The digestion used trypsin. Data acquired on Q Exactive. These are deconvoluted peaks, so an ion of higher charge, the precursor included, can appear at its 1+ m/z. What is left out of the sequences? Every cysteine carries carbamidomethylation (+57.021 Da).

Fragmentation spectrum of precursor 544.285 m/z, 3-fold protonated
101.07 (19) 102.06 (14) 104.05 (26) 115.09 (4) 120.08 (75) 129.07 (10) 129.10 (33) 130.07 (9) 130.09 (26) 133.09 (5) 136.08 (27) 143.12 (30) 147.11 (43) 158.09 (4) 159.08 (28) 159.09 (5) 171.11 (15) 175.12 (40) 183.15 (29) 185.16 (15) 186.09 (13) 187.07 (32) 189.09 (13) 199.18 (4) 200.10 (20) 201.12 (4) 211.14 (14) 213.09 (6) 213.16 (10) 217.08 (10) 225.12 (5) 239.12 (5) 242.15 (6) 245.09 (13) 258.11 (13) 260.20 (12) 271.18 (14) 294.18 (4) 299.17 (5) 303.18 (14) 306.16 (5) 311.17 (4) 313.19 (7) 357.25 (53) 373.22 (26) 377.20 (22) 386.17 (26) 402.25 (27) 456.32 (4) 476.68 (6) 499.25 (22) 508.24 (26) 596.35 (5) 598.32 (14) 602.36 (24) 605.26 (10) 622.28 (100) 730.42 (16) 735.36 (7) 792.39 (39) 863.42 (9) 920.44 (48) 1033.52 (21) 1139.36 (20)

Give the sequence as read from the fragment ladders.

The precursor at m/z 544.285 with charge 3+ has a neutral mass of 1629.833 Da.

y ions read from the C-terminal end; the starting point is water plus a proton (19.018):
y1 175.12: +156.10 = R
y2 306.16: +131.04 = M
y3 377.20: +71.04 = A
y4 508.24: +131.04 = M
y5 622.28: +114.04 = N
y6 735.36: +113.08 = L/I
y7 792.39: +57.03 = G
y8 863.42: +71.03 = A
y9 920.44: +57.02 = G
y10 1033.52: +113.08 = L/I
What is left from the last y ion to MH+: 597.32 = an open gap

Start at 1.007 (a proton) and follow the b series from the N-terminus:
b ion 187.07: +186.06 = possibly W, or A + D, or E + G
b ion 258.11: +71.04 = A
b ion 386.17: +128.06 = Q
b ion 499.25: +113.08 = L/I
b ion 598.32: +99.07 = V

These steps get as far as <gap 186.06>AQLVLGAGLNMAMR, leaving the gaps open. Leu and Ile weigh the same, so both are written L.

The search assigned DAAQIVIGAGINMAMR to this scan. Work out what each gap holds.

- DA: calculated 186.064, observed 186.06
Its calculated mass is 1629.833 Da, and the precursor gives 1629.833.

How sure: very high
Annotation:
m/z 175.12: y1
m/z 306.16: y2
m/z 377.20: y3
m/z 508.24: y4
m/z 622.28: y5
m/z 735.36: y6
m/z 792.39: y7
m/z 863.42: y8
m/z 920.44: y9
m/z 1033.52: y10
m/z 187.07: b2
m/z 258.11: b3
m/z 386.17: b4
m/z 499.25: b5
m/z 598.32: b6
m/z 158.09: y1-NH3
m/z 605.26: y5-NH3
m/z 159.08: a2
m/z 129.07: GA internal
m/z 143.12: IG-CO internal
m/z 171.11: IG internal
m/z 185.16: IV-CO internal
m/z 186.09: GAG internal
m/z 200.10: AQ internal
m/z 213.16: IV internal
m/z 242.15: QI internal
m/z 299.17: IGAG internal
m/z 313.19: AQI internal
m/z 101.07: Q immonium
m/z 104.05: M immonium